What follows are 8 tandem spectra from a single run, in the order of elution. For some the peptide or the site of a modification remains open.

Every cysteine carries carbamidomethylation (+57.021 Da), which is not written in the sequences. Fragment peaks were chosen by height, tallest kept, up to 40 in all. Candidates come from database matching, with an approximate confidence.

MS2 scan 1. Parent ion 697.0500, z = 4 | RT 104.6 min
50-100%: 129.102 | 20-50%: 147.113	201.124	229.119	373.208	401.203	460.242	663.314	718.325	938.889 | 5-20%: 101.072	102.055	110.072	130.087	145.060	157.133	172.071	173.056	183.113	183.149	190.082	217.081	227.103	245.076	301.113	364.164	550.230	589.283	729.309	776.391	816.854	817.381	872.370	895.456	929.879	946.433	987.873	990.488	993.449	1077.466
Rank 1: DGQDAIAQS(+79.97)PEKESKDYEMNANHK [weak]; DGQDAIAQSPEKESKDY(+79.97)EMNANHK [very weak]; DGQDAIAQSPEKES(+79.97)KDYEMNANHK [very weak]
The doubt is over which residue is modified.
Annotation for the first candidate:
* 101.07 = immonium Q
* 102.06 = immonium E
* 110.07 = immonium H
* 129.10 = y1-H2O
* 130.09 = y1-NH3
* 145.06 = a2
* 147.11 = y1
* 173.06 = b2
* 301.11 = b3
* 729.31 = y18(3+)

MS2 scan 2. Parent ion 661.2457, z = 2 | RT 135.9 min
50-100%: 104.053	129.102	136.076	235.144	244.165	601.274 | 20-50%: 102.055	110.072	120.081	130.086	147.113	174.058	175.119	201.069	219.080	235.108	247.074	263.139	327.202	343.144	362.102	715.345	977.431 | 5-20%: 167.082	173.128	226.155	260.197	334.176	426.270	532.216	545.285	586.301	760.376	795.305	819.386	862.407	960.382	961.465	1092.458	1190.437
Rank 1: MDDFECVT(+79.97)PK [very strong]
Formula: C52H81N12O22PS2
Backbone bonds with an ion: 5 of 9
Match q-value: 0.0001
Protein match: Spindle and kinetochore-associated protein 3 (SKA3, Q8IX90)
Species: Homo sapiens
Annotation:
* 102.06 = immonium E
* 104.05 = immonium M
* 120.08 = immonium F
* 129.10 = y1-H2O
* 130.09 = y1-NH3
* 147.11 = y1
* 219.08 = a2
* 226.16 = y2-H2O
* 244.17 = y2
* 247.07 = b2
* 327.20 = y3-H3PO4
* 362.10 = b3
* 426.27 = y4-H3PO4
* 586.30 = y5-H3PO4
* 715.35 = y6-H3PO4
* 795.31 = y6-H2O
* 862.41 = y7-H3PO4
* 960.38 = y7
* 977.43 = y8-H3PO4
* 1092.46 = y9-H3PO4
* 1190.44 = y9

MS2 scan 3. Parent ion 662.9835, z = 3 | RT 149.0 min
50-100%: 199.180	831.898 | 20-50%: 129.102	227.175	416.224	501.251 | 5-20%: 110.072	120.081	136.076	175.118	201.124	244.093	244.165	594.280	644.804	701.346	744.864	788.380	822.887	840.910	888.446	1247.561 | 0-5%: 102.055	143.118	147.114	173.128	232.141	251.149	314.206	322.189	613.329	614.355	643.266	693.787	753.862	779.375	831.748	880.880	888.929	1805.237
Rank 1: LLSSSLTADCSLRS(+79.97)PSGR [moderate]; LLSSSLTADCS(+79.97)LRSPSGR [very weak]
The doubt is over which residue is modified.
Protein match: N-alpha-acetyltransferase 30 (NAA30, Q147X3)
Species: Homo sapiens
Annotation for the first candidate:
* 173.13 = int LS-CO
* 175.12 = y1
* 199.18 = a2
* 201.12 = int LS
* 227.18 = b2
* 232.14 = y2
* 314.21 = b3
* 416.22 = y4
* 501.25 = y9-H3PO4(2+)
* 594.28 = y11-H3PO4(2+)
* 643.27 = y11(2+)
* 644.80 = y12-H3PO4(2+)
* 693.79 = y12(2+)
* 701.35 = y13-H3PO4(2+)
* 744.86 = y14-H3PO4(2+)
* 788.38 = y15-H3PO4(2+)
* 831.90 = y16-H3PO4(2+)
* 880.88 = y16(2+)

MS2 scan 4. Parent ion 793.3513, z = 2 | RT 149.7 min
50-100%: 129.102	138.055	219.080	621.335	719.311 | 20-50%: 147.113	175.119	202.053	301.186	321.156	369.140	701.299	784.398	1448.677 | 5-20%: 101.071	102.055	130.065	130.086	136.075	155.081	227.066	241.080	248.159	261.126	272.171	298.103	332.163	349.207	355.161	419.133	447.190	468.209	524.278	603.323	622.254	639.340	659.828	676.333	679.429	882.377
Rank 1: AM(+15.99)LDSGIYPPGS(+79.97)PGK [very strong]
Formula: C66H105N16O25PS
Backbone bonds with an ion: 8 of 14
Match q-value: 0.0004
Protein match: SNARE-associated protein Snapin (SNAPIN, O95295)
Species: Homo sapiens
Annotation:
* 129.10 = y1-H2O
* 130.09 = y1-NH3
* 136.08 = immonium Y
* 147.11 = y1
* 155.08 = b2-CH4SO
* 219.08 = b2
* 261.13 = int M(+15.99)L
* 301.19 = y3
* 332.16 = b3
* 419.13 = int PPGS(+79.97)
* 447.19 = b4
* 524.28 = y6-H3PO4
* 621.34 = y7-H3PO4
* 622.25 = y6
* 701.30 = y7-H2O
* 719.31 = y7
* 784.40 = y8-H3PO4
* 882.38 = y8

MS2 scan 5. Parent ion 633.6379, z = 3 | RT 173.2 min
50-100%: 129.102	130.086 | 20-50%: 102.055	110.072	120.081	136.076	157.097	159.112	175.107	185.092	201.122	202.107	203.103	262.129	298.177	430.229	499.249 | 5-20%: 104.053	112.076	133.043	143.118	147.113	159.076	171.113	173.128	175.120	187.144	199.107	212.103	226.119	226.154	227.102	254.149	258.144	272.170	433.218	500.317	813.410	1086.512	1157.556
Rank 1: TTLASAVACLEGKS(+79.97)PGEK [strong]
Formula: C76H132N21O31PS
Backbone bonds with an ion: 3 of 17
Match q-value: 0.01
Protein match: BRCA1-associated protein (BRAP, Q7Z569)
Species: Homo sapiens
Annotation:
* 102.06 = immonium E
* 129.10 = y1-H2O
* 130.09 = y1-NH3
* 133.04 = immonium C(cam)
* 147.11 = y1
* 175.11 = a2
* 185.09 = b2-H2O
* 203.10 = b2
* 258.14 = y2-H2O
* 298.18 = b3-H2O
* 430.23 = y4
* 499.25 = y5-H3PO4
* 813.41 = y8-H3PO4
* 1086.51 = y10-H3PO4
* 1157.56 = y11-H3PO4

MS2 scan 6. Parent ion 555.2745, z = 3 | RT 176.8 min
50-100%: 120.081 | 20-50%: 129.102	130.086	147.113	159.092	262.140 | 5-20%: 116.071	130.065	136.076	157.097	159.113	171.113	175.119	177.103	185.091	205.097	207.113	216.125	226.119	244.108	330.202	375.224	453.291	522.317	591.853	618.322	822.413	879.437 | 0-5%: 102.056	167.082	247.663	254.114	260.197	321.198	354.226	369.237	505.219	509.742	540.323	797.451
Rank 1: KRS(+79.97)VSFGGFGWIDK [strong]; KRSVS(+79.97)FGGFGWIDK [very weak]
The doubt is over which residue is modified.
Formula: C74H111N20O22P
Backbone bonds with an ion: 6 of 13
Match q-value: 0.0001
Protein match: Rap1 GTPase-activating protein 2 (RAP1GAP2, Q684P5)
Species: Homo sapiens
Annotation for the first candidate:
* 120.08 = immonium F
* 129.10 = y1-H2O
* 130.09 = y1-NH3
* 147.11 = y1
* 159.09 = immonium W
* 177.10 = int FG-CO
* 205.10 = int FG
* 244.11 = int GW
* 262.14 = y2
* 354.23 = b3-H3PO4
* 375.22 = y3
* 453.29 = b4-H3PO4
* 540.32 = b5-H3PO4
* 618.32 = y5
* 822.41 = y7
* 879.44 = y8

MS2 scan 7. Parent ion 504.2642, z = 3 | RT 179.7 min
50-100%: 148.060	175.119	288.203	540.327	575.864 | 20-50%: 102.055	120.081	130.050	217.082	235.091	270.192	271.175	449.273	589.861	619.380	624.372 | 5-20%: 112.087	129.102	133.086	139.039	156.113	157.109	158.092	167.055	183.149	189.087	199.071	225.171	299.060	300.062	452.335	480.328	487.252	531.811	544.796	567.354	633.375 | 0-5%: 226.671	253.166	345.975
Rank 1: RLPIFNRIS(+79.97)VSE [very strong]
Formula: C64H108N19O21P
Backbone bonds with an ion: 5 of 11
Protein match: mRNA decay activator protein ZFP36 (ZFP36, P26651)
Species: Homo sapiens
Annotation:
* 102.06 = immonium E
* 112.09 = immonium R-NH3
* 120.08 = immonium F
* 130.05 = y1-H2O
* 148.06 = y1
* 175.12 = b3-H2O(2+)
* 217.08 = y2-H2O
* 235.09 = y2
* 253.17 = b2-NH3
* 270.19 = b2
* 449.27 = b7(2+)
* 452.34 = a4
* 480.33 = b4
* 540.33 = b9-H3PO4(2+)
* 589.86 = b10-H3PO4(2+)
* 633.38 = b11-H3PO4(2+)

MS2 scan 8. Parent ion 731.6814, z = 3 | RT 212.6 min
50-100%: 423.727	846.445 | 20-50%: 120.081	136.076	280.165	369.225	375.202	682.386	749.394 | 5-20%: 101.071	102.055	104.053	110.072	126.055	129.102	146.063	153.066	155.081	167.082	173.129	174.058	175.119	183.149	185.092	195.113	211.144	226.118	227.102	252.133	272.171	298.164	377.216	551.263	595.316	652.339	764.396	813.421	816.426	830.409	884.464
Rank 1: (+42.01)-MDPLS(+79.97)PPLCTLPPGPEPPR [strong]
Formula: C94H150N23O31PS2
Backbone bonds with an ion: 9 of 18
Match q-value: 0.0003
Protein match: Protein PAXX (PAXX, Q9BUH6)
Species: Homo sapiens
Annotation:
* 102.06 = immonium E
* 104.05 = immonium M
* 146.06 = a1
* 155.08 = int PG
* 174.06 = b1
* 175.12 = y1
* 183.15 = int PL-CO
* 195.11 = int PP
* 211.14 = int PL
* 227.10 = int PE
* 252.13 = int PPG
* 272.17 = y2
* 298.16 = y5(2+)
* 369.23 = y3
* 375.20 = y7(2+)
* 423.73 = y8(2+)
* 595.32 = y5
* 652.34 = y6
* 749.39 = y7
* 764.40 = y14(2+)
* 846.45 = y8

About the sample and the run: Origin (species): Homo sapiens. Conditions of this sample: health: multiple myeloma; strain: AMO-1; extract: phosphopeptide enrichment (Fe3+-IMAC). The sample was digested using trypsin. Measured on Q Exactive Plus (HCD).